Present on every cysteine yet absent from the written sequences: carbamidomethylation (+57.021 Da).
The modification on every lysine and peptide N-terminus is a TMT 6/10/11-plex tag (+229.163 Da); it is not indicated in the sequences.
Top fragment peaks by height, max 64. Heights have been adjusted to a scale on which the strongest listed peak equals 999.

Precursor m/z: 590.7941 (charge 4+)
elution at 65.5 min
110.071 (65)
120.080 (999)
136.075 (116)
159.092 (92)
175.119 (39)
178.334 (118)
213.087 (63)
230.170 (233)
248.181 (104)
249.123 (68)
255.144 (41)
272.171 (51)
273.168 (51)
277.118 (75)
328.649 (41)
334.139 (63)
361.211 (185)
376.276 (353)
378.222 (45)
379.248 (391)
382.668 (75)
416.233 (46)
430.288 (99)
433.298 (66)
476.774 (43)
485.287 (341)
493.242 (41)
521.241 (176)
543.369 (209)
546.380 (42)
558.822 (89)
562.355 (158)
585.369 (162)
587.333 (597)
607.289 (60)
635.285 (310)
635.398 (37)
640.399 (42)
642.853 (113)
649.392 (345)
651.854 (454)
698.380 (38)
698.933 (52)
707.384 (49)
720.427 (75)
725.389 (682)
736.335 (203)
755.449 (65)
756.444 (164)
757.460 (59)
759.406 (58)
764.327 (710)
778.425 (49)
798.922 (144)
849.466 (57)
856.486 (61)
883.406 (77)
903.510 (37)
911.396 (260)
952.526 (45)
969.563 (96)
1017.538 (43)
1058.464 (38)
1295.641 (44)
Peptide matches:
#1 MCNEFFEGFPDKQPR | firm, 99%
Mods: only the fixed ones | Monoisotopic mass: 2359.1495 Da | Precursor error: -0.9 ppm | Intensity explained: 68% | Bonds covered: 12 of 14 | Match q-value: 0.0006 | Species: Homo sapiens | Peptide ends: one end was not made by the enzyme
Fragment annotation: [(175.119, "y1"), (272.171, "y2"), (379.248, "y4²⁺"), (969.563, "y6"), (485.287, "y6²⁺"), (558.822, "y7²⁺"), (587.333, "y8²⁺"), (651.854, "y9²⁺"), (725.389, "y10²⁺"), (798.922, "y11²⁺"), (361.211, "b1"), (521.241, "b2"), (635.285, "b3"), (764.327, "b4"), (911.396, "b5"), (1058.464, "b6"), (255.144, "y2-NH3"), (476.774, "y6-NH3²⁺"), (642.853, "y9-H2O²⁺"), (493.242, "a2"), (607.289, "a3"), (736.335, "a4"), (883.406, "a5"), (213.087, "PD internal"), (249.123, "EF-CO internal"), (277.118, "EF internal"), (334.139, "FEG internal"), (120.080, "Imm-F"), (230.170, "cleaved tag")]

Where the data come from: The sample is from Homo sapiens. Sample conditions: material: cultured cells. Digestion enzyme: trypsin. The peptide ions were fragmented by HCD; the mass spectrometer was Orbitrap Fusion Lumos.